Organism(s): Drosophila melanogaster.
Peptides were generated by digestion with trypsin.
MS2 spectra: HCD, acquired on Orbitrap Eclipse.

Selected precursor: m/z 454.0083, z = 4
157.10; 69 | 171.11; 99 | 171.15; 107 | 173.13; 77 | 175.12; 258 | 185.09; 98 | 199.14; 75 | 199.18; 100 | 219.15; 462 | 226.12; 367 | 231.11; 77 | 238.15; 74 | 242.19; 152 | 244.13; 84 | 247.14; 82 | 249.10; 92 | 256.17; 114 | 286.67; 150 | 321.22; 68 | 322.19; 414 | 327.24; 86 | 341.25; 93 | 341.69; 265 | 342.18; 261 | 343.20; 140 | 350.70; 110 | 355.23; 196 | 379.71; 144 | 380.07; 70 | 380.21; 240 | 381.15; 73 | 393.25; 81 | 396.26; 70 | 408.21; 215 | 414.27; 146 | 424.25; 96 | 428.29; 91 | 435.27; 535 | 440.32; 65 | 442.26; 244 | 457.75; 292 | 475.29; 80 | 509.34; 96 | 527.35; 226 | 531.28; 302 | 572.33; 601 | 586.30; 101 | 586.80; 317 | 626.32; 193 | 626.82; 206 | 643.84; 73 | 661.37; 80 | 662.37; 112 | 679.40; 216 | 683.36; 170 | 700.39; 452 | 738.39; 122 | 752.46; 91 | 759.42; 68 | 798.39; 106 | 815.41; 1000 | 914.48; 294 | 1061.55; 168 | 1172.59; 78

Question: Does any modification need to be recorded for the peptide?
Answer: None to report.

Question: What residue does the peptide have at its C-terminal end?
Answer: The residue is arginine (R).

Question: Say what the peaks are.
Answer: 175.12 (y1), 322.19 (y2), 435.27 (y3), 572.33 (y4), 286.67 (y4^2+), 700.39 (y5), 350.70 (y5^2+), 815.41 (y6), 408.21 (y6^2+), 914.48 (y7), 457.75 (y7^2+), 1061.55 (y8), 531.28 (y8^2+), 643.84 (y10^2+), 242.19 (b2), 341.25 (b3), 440.32 (b4), 527.35 (b5), 752.46 (b7), 683.36 (y5-NH3), 342.18 (y5-NH3^2+), 798.39 (y6-NH3), 1172.59 (y9-NH3), 586.30 (y9-H2O^2+), 586.80 (y9-NH3^2+), 509.34 (b5-H2O), 157.10 (internal SP-CO), 171.15 (internal VV-CO), 185.09 (internal SP), 199.14 (internal VV), 219.15 (internal FV-CO), 226.12 (internal PQ), 247.14 (internal FV), 327.24 (internal KVV), 381.15 (internal DQH), 414.27 (internal KVVS)

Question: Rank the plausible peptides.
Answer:
1) IKVVSPQFVDQHLFR, probability 99%